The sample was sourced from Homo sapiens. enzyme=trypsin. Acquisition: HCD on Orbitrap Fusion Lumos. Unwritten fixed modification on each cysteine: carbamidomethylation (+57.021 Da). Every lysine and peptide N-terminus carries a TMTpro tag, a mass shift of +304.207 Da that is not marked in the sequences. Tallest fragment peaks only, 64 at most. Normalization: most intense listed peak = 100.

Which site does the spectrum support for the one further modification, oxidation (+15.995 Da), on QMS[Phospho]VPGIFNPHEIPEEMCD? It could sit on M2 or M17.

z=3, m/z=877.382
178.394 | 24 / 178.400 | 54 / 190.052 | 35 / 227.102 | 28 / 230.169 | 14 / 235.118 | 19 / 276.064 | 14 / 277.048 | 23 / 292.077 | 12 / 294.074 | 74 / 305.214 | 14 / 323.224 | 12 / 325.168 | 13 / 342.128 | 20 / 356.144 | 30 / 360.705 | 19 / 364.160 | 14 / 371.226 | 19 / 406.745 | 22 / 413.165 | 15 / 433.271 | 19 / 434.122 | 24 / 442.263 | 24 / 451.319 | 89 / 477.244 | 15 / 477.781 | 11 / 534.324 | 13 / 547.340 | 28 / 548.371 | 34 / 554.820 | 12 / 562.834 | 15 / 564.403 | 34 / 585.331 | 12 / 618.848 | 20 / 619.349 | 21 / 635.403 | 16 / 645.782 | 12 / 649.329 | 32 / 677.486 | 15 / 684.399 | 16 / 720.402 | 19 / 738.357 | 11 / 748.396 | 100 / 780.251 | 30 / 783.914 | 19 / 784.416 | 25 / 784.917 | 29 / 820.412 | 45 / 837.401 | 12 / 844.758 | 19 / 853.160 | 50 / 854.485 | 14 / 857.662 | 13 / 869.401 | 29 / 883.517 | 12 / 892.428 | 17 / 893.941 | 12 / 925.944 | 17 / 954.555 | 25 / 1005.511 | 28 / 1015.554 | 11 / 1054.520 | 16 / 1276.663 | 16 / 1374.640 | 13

M2 fits y6 at 780.251, b12 2+ at 869.401 and b13 2+ at 925.944; the alternative, M17, fails to. The modified site is M2, giving QM[Oxidation]S[Phospho]VPGIFNPHEIPEEMCD.

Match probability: 99%
Annotated peaks: y2-H2O at 276.064 | y2 at 294.074 | cleaved tag at 305.214 | int(PEE) at 356.144 | int(PHE) at 364.160 | b1 at 433.271 | int(PHEI) at 477.244 | b3-H3PO4 at 649.329 | b4-H3PO4 at 748.396 | y6 at 780.251 | b12-H3PO4 2+ at 820.412 | b12 2+ at 869.401 | b13 2+ at 925.944 | b7-H3PO4 at 1015.554 | b16-H3PO4 2+ at 1054.520 | b9-H3PO4 at 1276.663 | b9 at 1374.640